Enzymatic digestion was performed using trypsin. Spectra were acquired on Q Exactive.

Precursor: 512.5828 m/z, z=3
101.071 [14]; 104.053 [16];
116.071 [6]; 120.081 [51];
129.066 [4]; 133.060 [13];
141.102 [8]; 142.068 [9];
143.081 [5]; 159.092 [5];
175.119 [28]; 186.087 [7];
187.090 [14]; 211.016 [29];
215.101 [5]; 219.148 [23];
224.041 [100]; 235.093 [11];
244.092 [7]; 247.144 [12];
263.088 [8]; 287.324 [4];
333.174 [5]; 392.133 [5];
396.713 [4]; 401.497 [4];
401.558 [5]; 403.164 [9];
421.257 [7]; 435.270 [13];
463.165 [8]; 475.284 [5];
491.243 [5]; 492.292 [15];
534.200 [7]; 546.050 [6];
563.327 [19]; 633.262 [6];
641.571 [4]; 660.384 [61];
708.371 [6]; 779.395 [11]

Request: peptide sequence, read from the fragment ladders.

Neutral mass 1534.727 Da (precursor m/z 512.5828, 3+).

For the y series, read from the C-terminus and start from water plus a proton (19.018):
y1 175.119: +156.101 = R
y3 421.257: +246.138 = possibly F + V
y4 492.292: +71.035 = A
y5 563.327: +71.035 = A
y6 660.384: +97.057 = P
Spacing between the final y ion and MH+: 875.35 = a gap of unknown composition

The b ions, taken from the N-terminus, build up from a proton (1.007):
b2 263.088: +262.081 = possibly D + F, or D + M(+15.99), or M + M
b3 392.133: +129.045 = E
b4 463.165: +71.032 = A
b5 534.200: +71.035 = A
b6 633.262: +99.062 = V

From b 633.262, y 660.384 and the neutral mass: 243.10 = possibly D + Q, or E + N, or G + W

Result: [262.081]EAAV[243.10]PAA[246.138]R, incomplete where a mass is shown.

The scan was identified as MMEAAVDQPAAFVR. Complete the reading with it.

MM weighs 262.081, for the gap of 262.081.
DQ weighs 243.086, for the gap of 243.10.
FV weighs 246.137, for the gap of 246.138.
Total: 1534.727 Da calculated, 1534.727 Da from the precursor.

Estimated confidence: almost certain, 99%
Peak labels: Q immonium (101.071), M immonium (104.053), F immonium (120.081), internal AA (143.081), y1 (175.119), internal VD (215.101), internal FV-CO (219.148), a2 (235.093), internal DQ (244.092), internal FV (247.144), b2 (263.088), b3 (392.133), internal MEAA (403.164), y3 (421.257), b4 (463.165), y4 (492.292), b5 (534.200), y5 (563.327), b6 (633.262), y6 (660.384)